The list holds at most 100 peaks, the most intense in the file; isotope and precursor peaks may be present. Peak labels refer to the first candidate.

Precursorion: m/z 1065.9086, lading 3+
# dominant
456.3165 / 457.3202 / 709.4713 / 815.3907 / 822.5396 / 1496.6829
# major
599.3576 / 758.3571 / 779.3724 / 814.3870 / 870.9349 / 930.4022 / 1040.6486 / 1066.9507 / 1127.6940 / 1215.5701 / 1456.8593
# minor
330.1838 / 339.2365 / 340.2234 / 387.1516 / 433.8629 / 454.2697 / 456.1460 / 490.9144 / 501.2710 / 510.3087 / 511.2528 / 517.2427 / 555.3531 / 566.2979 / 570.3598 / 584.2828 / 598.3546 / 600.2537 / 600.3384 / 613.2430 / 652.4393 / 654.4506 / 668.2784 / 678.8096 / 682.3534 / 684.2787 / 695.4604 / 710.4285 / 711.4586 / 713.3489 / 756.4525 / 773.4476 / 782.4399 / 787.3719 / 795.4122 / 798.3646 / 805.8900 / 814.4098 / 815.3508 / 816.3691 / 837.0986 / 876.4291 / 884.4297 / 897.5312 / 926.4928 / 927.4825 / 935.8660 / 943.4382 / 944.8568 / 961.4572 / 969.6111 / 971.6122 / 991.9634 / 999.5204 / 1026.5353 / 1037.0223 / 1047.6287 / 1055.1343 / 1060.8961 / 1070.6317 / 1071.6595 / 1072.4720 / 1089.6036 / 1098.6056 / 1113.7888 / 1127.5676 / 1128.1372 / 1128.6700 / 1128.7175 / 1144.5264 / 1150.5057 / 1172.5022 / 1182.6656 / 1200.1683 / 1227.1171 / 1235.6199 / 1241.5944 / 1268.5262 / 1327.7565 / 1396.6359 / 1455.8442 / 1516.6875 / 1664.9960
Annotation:
456.3165 → y4+
652.4393 → y6+
709.4713 → y7+
822.5396 → y8+
969.6111 → y9+
1040.6486 → y10+
1127.6940 → y11+
1455.8442 → y14+
815.3907 → b8+
943.4382 → b10+
1072.4720 → b11+
1664.9960 → y16-NH3+
1182.6656 → y25-NH3++
1496.6829 → b17-H2O+
Proposed peptides:
1. ATLDVDEAGAEAAAATGIIINTSAFLGPVPVLK, fairly confident, 90%
Matched intensity: 27%
Bond coverage: 11 of 32
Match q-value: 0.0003
Measured neutral mass: 3194.704 Da
Order not shown by the fragments: A1-A8, G9-A10, A12-I19, I20-T22, P28-V29, P30-K33

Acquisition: Enzyme: trypsin. Spectra were acquired on timsTOF Pro.